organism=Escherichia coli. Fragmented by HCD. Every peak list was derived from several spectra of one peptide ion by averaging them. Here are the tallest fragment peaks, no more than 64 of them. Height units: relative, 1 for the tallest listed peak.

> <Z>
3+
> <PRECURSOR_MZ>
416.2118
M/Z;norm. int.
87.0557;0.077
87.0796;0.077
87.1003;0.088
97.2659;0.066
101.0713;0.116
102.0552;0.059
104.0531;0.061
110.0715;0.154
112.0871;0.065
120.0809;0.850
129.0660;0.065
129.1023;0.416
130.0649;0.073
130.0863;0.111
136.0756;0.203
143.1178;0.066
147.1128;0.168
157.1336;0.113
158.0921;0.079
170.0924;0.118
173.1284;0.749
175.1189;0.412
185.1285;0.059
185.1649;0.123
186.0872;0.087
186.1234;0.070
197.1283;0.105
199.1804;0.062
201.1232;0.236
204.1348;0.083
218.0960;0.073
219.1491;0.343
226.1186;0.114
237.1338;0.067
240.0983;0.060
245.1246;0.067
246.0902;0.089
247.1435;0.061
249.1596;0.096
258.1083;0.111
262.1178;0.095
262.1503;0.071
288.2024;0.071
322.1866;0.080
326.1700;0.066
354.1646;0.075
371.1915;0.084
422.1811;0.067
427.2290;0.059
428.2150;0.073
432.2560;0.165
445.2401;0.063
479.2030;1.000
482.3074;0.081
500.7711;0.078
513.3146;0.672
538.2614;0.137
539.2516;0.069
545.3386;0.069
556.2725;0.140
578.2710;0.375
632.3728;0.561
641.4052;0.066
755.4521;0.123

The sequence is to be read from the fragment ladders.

The precursor's neutral mass is 1245.614 Da, given m/z 416.2118 and charge 3+.

For the y series, read from the C-terminus and start from water plus a proton (19.018):
y1 175.1189: +156.1011 = R
y2 262.1503: +87.0314 = S
y? 422.1811: +160.0308 = a gap that may be C + G (this step gives no order)
y? 479.2030: +57.0219 = G
y? 578.2710: +99.0680 = V
Subtract the last y ion from the whole peptide (MH+): 668.35 = an unassigned stretch

b ladder (N-terminus first), start = proton (1.007):
b2 258.1083: +257.1010 = a gap that may be A + W, or E + Q (this step gives no order)
b3 371.1915: +113.0832 = L/I
b4 428.2150: +57.0235 = G
b5 556.2725: +128.0575 = Q

Given the precursor mass, the b ion at 556.2725 and the y ion at 578.2710 break bonds that are 113.08 apart: L/I

That gives (257.1010 Da)LGQLVG(160.0308 Da)SR; these steps do not settle the rest. L = Leu or Ile.

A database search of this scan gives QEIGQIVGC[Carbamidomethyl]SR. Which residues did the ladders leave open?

257.1010: QE, 257.101 by calculation
160.0308: C[Carbamidomethyl], 160.031 by calculation
Peptide mass: 1245.614 Da (calculated).

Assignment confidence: very strong
Fragment matches: a1 = 101.07 | imm E = 102.06 | imm R-NH3 = 112.09 | y1-NH3 = 158.09 | y1 = 175.12 | y2-NH3 = 245.12 | b2 = 258.11 | y2 = 262.15 | b3-NH3 = 354.16 | b3 = 371.19 | y3 = 422.18 | b4 = 428.22 | y4 = 479.20 | b5-H2O = 538.26 | b5 = 556.27 | y5 = 578.27